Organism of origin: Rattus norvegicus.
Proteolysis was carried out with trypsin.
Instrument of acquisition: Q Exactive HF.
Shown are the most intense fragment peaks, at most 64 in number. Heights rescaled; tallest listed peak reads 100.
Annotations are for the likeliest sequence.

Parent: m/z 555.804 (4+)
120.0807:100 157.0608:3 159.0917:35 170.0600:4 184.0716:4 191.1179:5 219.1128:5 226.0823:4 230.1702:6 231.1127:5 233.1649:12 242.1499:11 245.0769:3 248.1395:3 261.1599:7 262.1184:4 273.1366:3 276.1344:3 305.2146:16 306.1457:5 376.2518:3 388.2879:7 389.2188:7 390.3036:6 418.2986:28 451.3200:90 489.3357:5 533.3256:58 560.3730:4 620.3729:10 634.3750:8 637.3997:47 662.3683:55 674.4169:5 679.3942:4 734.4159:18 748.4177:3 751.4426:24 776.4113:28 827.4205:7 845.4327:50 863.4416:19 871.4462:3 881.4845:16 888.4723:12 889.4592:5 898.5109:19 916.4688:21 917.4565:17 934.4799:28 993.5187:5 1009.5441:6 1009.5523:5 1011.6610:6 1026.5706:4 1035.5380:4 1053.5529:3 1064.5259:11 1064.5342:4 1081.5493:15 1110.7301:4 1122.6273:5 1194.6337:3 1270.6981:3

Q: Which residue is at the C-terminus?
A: That is lysine (K).

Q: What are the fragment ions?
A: 451.3200 [y1 +K[TMTpro]]; 637.3997 [y2 +W]; 751.4426 [y3 +N]; 898.5109 [y4 +F]; 1026.5706 [y5 +Q]; 418.2986 [b1 +[TMTpro]-L]; 533.3256 [b2 +D]; 662.3683 [b3 +E]; 776.4113 [b4 +N]; 863.4416 [b5 +S]; 934.4799 [b6 +A]; 1081.5493 [b7 +F]; 1194.6337 [b8 +L]; 620.3729 [y2-NH3]; 734.4159 [y3-NH3]; 881.4845 [y4-NH3]; 1009.5441 [y5-NH3]; 1122.6273 [y6-NH3]; 845.4327 [b5-H2O]; 916.4688 [b6-H2O]; 917.4565 [b6-NH3]; 1064.5259 [b7-NH3]; 390.3036 [a1]; 634.3750 [a3]; 748.4177 [a4]; 1053.5529 [a7]; 191.1179 [int. AF-CO]; 219.1128 [int. AF]; 233.1649 [int. FL-CO]; 242.1499 [int. LQ]; 245.0769 [int. DE]; 248.1395 [int. QF-CO]; 261.1599 [int. FL]; 262.1184 [int. FN]; 276.1344 [int. QF]; 306.1457 [int. SAF]; 389.2188 [int. FLQ]; 120.0807 [imm(F)]; 159.0917 [imm(W)]; 305.2146 [tag ion]

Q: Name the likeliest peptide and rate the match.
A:
  [TMTpro]-LDENSAFLQFNWK[TMTpro], probability 99%

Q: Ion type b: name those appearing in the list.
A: b1, b2, b3, b4, b5, b6, b7 and b8.

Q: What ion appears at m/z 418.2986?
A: The identity of the m/z 418.2986 peak is b1: the first residue (L), charge 1+.

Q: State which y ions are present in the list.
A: y1, y2, y3, y4 and y5.

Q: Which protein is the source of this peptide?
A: Spectrin alpha chain, non-erythrocytic 1 (Sptan1, P16086), residues 1972 to 1984; the same sequence is also encoded elsewhere (other genes: 3).